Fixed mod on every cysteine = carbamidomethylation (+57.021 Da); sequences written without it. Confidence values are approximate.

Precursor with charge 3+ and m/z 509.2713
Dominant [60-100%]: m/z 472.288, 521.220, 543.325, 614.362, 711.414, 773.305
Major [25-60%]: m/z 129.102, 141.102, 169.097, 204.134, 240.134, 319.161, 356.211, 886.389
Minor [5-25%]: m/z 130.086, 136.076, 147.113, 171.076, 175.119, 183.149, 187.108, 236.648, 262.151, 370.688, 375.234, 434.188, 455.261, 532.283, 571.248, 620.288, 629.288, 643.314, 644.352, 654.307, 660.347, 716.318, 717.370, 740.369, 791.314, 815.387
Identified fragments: y1 +R 175.119, y2 +S 262.151, y3 +I 375.234, y4 +P 472.288, y4++ 236.648, y5 +A 543.325, y6 +A 614.362, y7 +P 711.414, y7++ 356.211, b2 +VS 187.108, b8 815.387, y4-NH3 455.261, b2-H2O 169.097, APA internal 240.134
Top candidate: VSKQEDGAPAAPISR
Estimated probability: 99%
Mods: none
Error: +1.6 ppm
Explained intensity: 48%
Taxon: Sparus aurata
Measured neutral mass: 1524.792 Da

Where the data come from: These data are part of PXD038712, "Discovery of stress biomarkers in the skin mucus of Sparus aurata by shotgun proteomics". Material from Sparus aurata was analysed. Conditions of this sample: material: skin mucus; treatment: hypoxia. Digest: trypsin. Instrument | Q Exactive.